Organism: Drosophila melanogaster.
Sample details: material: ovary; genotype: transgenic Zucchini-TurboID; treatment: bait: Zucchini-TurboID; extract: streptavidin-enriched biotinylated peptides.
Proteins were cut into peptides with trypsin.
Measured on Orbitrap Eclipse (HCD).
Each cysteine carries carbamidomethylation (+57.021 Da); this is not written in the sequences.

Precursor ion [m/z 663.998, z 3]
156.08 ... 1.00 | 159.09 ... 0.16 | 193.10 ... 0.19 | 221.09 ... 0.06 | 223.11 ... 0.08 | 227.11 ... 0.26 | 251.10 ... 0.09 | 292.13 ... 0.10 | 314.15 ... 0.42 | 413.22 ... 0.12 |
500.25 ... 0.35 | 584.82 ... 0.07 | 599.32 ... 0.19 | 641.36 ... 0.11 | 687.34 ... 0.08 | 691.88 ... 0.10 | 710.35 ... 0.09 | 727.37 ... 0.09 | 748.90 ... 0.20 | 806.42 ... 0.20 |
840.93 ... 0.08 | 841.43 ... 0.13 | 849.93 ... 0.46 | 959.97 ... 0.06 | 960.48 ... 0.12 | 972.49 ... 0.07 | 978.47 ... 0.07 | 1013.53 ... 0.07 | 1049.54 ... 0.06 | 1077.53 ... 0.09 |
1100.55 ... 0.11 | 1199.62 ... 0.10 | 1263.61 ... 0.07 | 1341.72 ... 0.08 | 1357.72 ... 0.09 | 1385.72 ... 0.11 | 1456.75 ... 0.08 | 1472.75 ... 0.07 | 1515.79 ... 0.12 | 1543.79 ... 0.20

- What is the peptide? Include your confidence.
  AGYSDNTIRVWQVSVSAH (almost certain)

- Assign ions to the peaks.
  156.08 (y1); 159.09 (imm. W); 193.10 (internal GY-CO); 221.09 (internal GY); 223.11 (internal YS-CO); 227.11 (y2); 251.10 (internal YS); 292.13 (b3); 314.15 (y3); 413.22 (y4); 500.25 (y5); 584.82 (y10²⁺); 599.32 (y6); 641.36 (y11²⁺); 691.88 (y12²⁺); 710.35 (y7-NH3); 727.37 (y7); 748.90 (y13²⁺); 806.42 (y14²⁺); 840.93 (y15-H2O²⁺); 841.43 (y15-NH3²⁺); 849.93 (y15²⁺); 959.97 (y17²⁺); 960.48 (y17²⁺ 13C); 978.47 (b9); 1049.54 (a10); 1077.53 (b10); 1263.61 (b11)

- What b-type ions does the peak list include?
  b3, b9, b10 and b11.